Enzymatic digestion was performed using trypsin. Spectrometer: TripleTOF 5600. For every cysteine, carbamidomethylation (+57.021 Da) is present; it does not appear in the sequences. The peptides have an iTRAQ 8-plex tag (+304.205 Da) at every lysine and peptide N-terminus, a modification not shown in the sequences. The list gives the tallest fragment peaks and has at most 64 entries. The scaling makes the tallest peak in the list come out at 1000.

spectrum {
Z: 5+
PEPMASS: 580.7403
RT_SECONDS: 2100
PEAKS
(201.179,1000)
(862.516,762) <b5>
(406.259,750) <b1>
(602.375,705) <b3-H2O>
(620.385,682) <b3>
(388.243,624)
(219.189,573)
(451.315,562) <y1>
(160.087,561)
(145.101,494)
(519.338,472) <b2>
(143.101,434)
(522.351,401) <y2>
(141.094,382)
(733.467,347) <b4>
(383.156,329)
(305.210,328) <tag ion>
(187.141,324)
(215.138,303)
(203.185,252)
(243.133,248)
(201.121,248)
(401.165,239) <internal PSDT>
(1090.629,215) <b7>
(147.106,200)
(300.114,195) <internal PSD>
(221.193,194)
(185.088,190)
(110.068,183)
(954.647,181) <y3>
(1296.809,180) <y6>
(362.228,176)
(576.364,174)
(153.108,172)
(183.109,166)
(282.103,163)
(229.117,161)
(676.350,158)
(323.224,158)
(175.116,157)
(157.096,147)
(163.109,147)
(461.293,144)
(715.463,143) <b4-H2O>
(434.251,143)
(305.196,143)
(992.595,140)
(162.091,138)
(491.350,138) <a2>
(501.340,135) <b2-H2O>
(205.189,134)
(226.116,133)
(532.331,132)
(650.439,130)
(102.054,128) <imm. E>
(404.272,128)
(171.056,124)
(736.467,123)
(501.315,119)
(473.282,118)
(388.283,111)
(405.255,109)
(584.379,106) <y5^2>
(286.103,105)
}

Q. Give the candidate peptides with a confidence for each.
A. {"TITLEVEPSDTIENVKAK": 0.99}

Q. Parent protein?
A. Ubiquitin-ribosomal protein eS31 fusion protein (Rps27a, P62983), residues 12 to 29 (not unique: other genes encoding it, 6).

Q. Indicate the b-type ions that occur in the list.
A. b1, b2, b3, b4, b5 and b7.